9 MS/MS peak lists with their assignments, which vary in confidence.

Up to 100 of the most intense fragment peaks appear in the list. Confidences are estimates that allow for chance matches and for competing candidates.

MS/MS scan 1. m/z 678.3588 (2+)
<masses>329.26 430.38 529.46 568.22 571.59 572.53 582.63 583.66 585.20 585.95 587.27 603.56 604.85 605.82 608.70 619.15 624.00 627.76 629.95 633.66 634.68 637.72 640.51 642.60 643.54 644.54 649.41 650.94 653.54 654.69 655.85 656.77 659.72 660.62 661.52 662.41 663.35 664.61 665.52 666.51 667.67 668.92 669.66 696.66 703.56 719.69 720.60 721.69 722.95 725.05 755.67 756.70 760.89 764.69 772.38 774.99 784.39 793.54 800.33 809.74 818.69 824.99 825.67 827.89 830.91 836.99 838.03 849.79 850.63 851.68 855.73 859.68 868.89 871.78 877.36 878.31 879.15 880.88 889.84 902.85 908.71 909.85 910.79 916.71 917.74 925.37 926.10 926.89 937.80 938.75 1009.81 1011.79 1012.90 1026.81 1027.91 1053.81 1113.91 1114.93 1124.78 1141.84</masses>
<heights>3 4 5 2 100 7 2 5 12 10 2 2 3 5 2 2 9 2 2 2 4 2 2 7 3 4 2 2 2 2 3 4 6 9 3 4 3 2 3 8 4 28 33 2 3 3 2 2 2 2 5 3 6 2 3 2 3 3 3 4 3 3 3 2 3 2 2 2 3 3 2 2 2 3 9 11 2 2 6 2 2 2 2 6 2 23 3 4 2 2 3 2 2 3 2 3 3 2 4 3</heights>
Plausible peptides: {"DVPGAGGVMQVIGR": 0.80, "another sequence or form": 0.20}
Assigned peaks:
571.59: y12(2+)
784.39: b9
669.66: precursor-H2O(2+)

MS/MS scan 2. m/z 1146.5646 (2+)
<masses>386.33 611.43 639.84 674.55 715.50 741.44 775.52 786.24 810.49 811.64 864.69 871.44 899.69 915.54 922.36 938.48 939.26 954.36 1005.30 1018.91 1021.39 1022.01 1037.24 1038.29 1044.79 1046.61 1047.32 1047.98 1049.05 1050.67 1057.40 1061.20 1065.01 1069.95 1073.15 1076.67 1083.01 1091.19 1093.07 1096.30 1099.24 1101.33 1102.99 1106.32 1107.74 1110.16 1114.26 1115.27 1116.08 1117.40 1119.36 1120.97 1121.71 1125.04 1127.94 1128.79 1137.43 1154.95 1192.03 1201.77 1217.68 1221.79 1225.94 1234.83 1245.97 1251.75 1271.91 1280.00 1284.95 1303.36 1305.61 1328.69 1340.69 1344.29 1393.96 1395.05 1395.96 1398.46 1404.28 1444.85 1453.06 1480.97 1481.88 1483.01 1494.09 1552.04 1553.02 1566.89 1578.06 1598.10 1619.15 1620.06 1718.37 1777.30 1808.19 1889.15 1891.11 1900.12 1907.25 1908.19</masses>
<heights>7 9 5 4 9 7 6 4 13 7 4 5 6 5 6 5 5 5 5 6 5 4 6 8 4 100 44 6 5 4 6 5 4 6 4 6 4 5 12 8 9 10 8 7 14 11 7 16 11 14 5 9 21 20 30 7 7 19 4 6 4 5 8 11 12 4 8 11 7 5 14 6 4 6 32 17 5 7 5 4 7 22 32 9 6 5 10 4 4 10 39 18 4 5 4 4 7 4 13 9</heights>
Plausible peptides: {"LSGGNSSAPGAPAAPAAEAETVPGGR": 0.90}
Modifications: none; Elemental formula: C95H154N30O36; Mass error: +0.2 ppm; Explained intensity: 35%
Assigned peaks:
386.33: y4
715.50: y7
915.54: y9
1154.95: y12
1225.94: y13
1393.96: y15
1619.15: y18
1777.30: y20
1046.61: y24(2+)
674.55: b8
899.69: b11
1578.06: b19
1808.19: b21
1907.25: b22
1280.00: y14-NH3
1050.67: b13-NH3
1120.97: b14-H2O
1121.71: b14-NH3
1889.15: b22-H2O
1395.05: y15 M+1
1620.06: y18 M+1
1908.19: b22 M+1

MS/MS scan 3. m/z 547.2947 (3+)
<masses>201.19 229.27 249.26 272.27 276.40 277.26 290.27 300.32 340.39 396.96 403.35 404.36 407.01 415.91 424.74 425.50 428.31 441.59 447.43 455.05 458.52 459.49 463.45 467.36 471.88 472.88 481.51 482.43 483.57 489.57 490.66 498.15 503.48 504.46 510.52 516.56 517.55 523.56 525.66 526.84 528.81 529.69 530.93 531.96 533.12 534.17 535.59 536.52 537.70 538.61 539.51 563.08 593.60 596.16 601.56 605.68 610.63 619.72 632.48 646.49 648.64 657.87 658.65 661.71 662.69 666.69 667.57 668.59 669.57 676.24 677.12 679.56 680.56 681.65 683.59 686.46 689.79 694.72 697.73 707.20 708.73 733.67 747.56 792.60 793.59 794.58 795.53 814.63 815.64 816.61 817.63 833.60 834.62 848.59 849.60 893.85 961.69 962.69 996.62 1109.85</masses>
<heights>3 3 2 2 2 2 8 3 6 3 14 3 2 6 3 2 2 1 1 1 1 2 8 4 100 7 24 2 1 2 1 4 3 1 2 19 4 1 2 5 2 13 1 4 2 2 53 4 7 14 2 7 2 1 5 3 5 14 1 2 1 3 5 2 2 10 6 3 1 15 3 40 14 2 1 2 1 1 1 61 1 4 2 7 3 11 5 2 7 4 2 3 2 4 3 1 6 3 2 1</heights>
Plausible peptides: {"FKDPASTTLYILDR": 0.99}
Modifications: none; Elemental formula: C75H118N18O23; Mass error: +0.3 ppm; Explained intensity: 29%
Assigned peaks:
290.27: y2
403.35: y3
516.56: y4
679.56: y5
792.60: y6
646.49: b6
848.59: b8
961.69: b9
481.51: b9(2+)
563.08: b10(2+)
619.72: b11(2+)
676.24: b12(2+)
733.67: b13(2+)
404.36: y3 M+1
517.55: y4 M+1
680.56: y5 M+1
793.59: y6 M+1
962.69: b9 M+1

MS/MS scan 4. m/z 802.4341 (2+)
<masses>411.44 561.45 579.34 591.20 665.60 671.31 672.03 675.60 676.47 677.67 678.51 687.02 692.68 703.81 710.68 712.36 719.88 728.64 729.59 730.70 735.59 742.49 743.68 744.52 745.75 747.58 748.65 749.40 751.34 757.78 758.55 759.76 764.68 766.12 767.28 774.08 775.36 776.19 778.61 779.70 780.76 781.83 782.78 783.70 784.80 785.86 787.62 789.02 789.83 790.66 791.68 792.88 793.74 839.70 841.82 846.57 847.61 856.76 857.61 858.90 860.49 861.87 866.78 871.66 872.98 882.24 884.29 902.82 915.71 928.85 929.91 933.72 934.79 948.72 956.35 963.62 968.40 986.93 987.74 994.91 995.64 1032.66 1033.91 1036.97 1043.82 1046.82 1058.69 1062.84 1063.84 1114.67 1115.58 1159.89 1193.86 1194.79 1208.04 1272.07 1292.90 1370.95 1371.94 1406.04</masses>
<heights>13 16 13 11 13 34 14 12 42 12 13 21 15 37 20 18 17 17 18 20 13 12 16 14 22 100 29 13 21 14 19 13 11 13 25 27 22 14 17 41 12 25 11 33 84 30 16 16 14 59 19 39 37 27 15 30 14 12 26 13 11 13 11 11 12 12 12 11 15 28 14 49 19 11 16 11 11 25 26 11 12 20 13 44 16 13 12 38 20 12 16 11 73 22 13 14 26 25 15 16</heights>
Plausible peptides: {"VVLVMESVADDLVSK": 0.99}
Modifications: none; Elemental formula: C70H122N16O24S; Mass error: -0.1 ppm; Explained intensity: 36%
Assigned peaks:
561.45: y5
676.47: y6
747.58: y7
846.57: y8
933.72: y9
1062.84: y10
1193.86: y11
1292.90: y12
1406.04: y13
703.81: y13(2+)
411.44: b4
671.31: b6
758.55: b7
857.61: b8
928.85: b9
1043.82: b10
1370.95: b13
839.70: b8-H2O
677.67: y6 M+1
748.65: y7 M+1
847.61: y8 M+1
929.91: b9 M+1
934.79: y9 M+1
1063.84: y10 M+1
1194.79: y11 M+1
1371.94: b13 M+1

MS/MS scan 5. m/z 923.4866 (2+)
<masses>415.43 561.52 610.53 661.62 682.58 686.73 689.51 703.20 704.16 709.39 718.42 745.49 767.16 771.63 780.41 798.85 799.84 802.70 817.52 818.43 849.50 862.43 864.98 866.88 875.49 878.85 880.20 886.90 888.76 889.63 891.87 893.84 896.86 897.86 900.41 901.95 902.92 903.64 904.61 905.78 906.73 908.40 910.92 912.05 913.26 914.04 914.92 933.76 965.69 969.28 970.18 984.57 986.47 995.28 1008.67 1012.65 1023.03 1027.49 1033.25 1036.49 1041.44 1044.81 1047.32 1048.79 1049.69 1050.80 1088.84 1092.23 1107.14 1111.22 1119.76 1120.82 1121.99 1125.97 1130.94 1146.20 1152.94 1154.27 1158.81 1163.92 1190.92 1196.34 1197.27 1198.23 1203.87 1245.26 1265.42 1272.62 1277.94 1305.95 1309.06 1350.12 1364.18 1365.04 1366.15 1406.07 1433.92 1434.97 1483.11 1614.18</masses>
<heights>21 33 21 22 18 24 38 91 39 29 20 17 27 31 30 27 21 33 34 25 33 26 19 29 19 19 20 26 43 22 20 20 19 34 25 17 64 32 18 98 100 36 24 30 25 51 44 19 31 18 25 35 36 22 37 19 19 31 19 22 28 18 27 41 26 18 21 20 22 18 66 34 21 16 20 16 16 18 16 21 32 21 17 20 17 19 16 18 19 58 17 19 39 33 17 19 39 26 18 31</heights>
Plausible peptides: {"IVTVQDAADMIQDVISK": 0.99}
Modifications: none; Elemental formula: C79H136N20O28S; Mass error: +1.8 ppm; Explained intensity: 19%
Assigned peaks:
561.52: y5
689.51: y6
802.70: y7
933.76: y8
1048.79: y9
1119.76: y10
1190.92: y11
1305.95: y12
1433.92: y13
767.16: y14(2+)
817.52: y15(2+)
1044.81: b10
1049.69: y9 M+1
1120.82: y10 M+1
1434.97: y13 M+1

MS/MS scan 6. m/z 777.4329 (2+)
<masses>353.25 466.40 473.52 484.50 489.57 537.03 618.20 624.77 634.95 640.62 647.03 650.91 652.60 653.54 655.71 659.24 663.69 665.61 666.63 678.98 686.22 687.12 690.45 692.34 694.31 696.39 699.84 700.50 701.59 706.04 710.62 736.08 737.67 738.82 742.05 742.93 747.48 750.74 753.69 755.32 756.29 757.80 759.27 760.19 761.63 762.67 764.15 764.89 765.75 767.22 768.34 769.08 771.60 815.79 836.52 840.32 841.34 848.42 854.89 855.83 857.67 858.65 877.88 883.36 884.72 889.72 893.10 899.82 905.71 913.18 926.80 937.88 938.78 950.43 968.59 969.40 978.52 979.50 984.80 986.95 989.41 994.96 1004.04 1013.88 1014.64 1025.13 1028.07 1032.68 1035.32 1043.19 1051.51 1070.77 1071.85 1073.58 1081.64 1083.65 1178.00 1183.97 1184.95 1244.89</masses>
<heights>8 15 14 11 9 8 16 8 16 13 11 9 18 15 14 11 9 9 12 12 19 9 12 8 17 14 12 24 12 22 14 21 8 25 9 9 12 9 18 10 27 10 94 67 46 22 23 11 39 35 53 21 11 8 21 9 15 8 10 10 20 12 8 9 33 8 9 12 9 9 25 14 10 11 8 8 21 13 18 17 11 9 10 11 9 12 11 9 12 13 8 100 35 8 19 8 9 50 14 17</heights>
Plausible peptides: {"LGSILGELANLYYK": 0.99}
Modifications: none; Elemental formula: C73H116N16O21; Mass error: +0.7 ppm; Explained intensity: 28%
Assigned peaks:
473.52: y3
700.50: y5
771.60: y6
884.72: y7
1013.88: y8
1070.77: y9
1183.97: y10
692.34: y12(2+)
484.50: b5
968.59: b10
1244.89: b12
466.40: b5-H2O
652.60: b7-H2O
765.75: b8-H2O
768.34: precursor-H2O(2+)
701.59: y5 M+1
1071.85: y9 M+1
1184.95: y10 M+1

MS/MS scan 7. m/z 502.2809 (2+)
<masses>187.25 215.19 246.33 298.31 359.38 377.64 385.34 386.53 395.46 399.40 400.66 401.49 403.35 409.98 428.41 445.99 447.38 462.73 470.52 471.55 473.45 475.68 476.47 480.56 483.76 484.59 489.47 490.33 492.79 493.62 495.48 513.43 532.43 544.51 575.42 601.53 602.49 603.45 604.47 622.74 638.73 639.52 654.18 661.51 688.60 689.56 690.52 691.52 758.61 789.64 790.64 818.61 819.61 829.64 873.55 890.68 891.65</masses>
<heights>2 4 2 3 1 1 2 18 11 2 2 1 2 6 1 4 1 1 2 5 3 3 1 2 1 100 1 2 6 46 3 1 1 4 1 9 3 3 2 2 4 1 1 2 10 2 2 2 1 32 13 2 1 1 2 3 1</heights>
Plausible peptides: {"LTTSGANLAR": 0.99}
Modifications: none; Elemental formula: C41H74N14O15; Mass error: +1.4 ppm; Explained intensity: 49%
Assigned peaks:
473.45: y4
544.51: y5
601.53: y6
688.60: y7
789.64: y8
395.46: y8(2+)
890.68: y9
445.99: y9(2+)
215.19: b2
403.35: b4
386.53: y8-H2O(2+)
873.55: y9-NH3
298.31: b3-H2O
493.62: precursor-H2O(2+)
602.49: y6 M+1
689.56: y7 M+1
790.64: y8 M+1
891.65: y9 M+1

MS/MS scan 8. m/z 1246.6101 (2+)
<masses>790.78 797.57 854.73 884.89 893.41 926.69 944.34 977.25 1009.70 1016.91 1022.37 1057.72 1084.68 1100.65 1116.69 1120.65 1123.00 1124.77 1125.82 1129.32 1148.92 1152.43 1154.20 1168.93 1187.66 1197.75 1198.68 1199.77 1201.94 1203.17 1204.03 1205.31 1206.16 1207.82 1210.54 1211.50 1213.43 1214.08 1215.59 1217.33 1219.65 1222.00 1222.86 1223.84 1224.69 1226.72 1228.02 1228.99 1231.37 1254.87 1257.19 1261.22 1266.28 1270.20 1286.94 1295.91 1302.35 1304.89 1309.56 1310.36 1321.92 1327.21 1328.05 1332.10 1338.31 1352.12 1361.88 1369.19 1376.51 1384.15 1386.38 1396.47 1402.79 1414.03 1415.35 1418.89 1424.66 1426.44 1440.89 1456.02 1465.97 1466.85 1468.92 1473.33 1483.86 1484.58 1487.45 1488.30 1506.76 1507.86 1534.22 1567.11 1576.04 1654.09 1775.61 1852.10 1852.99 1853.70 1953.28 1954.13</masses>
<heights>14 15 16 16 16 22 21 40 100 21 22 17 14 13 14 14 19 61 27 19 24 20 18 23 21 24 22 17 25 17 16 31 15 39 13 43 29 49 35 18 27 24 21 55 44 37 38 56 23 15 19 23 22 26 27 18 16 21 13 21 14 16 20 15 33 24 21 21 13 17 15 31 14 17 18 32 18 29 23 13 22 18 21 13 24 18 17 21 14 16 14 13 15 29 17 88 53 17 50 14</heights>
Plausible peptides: {"EVLVVTPTSTNQVDPDFASSETR": 0.90}
Modifications: none; Elemental formula: C106H170N28O41; Mass error: -0.9 ppm; Explained intensity: 25%
Assigned peaks:
797.57: y7
1009.70: y9
1124.77: y10
1223.84: y11
1654.09: y15
1852.10: y17
1953.28: y18
977.25: y18(2+)
926.69: b9 or y17(2+)
1465.97: y13 or b14-H2O
1125.82: y10 M+1
1224.69: y11 M+1
1852.99: y17 M+1
1954.13: y18 M+1

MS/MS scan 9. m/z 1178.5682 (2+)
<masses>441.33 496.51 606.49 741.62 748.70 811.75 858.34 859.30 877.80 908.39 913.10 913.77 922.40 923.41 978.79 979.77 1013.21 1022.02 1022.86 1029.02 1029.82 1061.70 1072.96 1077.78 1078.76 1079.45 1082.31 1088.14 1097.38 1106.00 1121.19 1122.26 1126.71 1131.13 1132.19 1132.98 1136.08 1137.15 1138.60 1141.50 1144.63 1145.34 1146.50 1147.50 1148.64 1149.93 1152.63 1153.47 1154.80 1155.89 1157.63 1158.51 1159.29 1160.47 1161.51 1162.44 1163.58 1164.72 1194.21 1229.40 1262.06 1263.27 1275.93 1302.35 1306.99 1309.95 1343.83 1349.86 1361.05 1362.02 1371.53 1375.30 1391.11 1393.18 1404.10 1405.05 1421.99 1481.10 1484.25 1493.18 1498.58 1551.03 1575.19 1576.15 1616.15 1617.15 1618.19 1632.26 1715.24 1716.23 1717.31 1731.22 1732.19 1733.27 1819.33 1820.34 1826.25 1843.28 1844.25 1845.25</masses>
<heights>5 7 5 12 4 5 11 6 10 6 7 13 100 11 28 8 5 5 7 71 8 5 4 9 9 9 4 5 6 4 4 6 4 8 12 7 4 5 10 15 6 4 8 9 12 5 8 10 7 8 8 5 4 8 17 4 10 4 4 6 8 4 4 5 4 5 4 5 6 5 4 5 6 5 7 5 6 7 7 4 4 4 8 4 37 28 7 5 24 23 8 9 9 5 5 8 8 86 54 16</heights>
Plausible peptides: {"YHPEVDPDEVNALAQLMTWK": 0.90}
Modifications: none; Elemental formula: C106H158N26O33S; Mass error: +0.6 ppm; Explained intensity: 14%
Assigned peaks:
877.80: y7
1061.70: y9
1404.10: y12
1616.15: y14
1731.22: y15
741.62: b6
1551.03: b14
1163.58: b10-H2O
1349.86: b12-NH3
1164.72: b10-H2O M+1
1405.05: y12 M+1
1617.15: y14 M+1
1732.19: y15 M+1

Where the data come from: Source species: Selaginella moellendorffii. The proteins underwent trypsin digestion. MS/MS acquired on Orbitrap Fusion Lumos. Fragment masses are of low resolution, good to about 0.5 m/z.